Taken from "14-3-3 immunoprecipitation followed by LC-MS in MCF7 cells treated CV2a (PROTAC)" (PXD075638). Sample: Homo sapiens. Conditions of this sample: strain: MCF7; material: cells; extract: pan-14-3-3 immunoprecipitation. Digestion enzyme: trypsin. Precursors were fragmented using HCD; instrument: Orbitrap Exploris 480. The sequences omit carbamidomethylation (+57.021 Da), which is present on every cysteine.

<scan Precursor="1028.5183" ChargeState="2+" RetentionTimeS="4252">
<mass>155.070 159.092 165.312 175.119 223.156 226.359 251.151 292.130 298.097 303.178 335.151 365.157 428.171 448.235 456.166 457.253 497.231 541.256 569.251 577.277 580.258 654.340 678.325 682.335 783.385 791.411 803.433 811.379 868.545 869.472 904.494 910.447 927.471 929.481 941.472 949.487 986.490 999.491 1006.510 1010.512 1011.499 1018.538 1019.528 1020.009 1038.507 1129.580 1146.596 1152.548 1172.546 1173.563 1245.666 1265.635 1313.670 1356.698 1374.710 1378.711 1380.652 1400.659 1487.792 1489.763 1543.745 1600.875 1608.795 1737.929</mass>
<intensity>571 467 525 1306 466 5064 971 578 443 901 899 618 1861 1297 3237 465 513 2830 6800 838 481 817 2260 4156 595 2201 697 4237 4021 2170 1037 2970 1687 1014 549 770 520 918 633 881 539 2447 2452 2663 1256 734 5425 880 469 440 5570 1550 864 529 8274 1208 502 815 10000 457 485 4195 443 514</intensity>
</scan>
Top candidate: TGCHLLEVQNIITELCR, 0.99
PTMs: only the fixed ones
Molecular formula: C86H146N26O28S2
Monoisotopic mass: 2055.0241 Da
Precursor mass error: -1.0 ppm
Intensity explained: 77%
Bonds covered: 15 of 16
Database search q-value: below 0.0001
Source protein: Rapamycin-insensitive companion of mTOR (RICTOR, Q6R327)
Protein positions: 891-907
Precursor neutral mass: 2055.022 Da
Fragment matches: y1 (175.119), y2 (335.151), y3 (448.235), y4 (577.277), y5 (678.325), y6 (791.411), y7 (904.494), y8 (1018.538), y9 (1146.596), y10 (1245.666), y11 (1374.710), y12 (1487.792), y13 (1600.875), y14 (1737.929), y14++ (869.472), y15++ (949.487), b4 (456.166), b5 (569.251), b6 (682.335), b7 (811.379), b8 (910.447), b9 (1038.507), b10 (1152.548), b11 (1265.635), b12 (1378.711), b14 (1608.795), b16++ (941.472), y9-NH3 (1129.580), y11-H2O (1356.698), a4 (428.171), a5 (541.256), a6 (654.340), a7 (783.385), a9 (1010.512), parent-NH3++ (1020.009), int. HL-CO (223.156), int. HL (251.151), int. CH (298.097)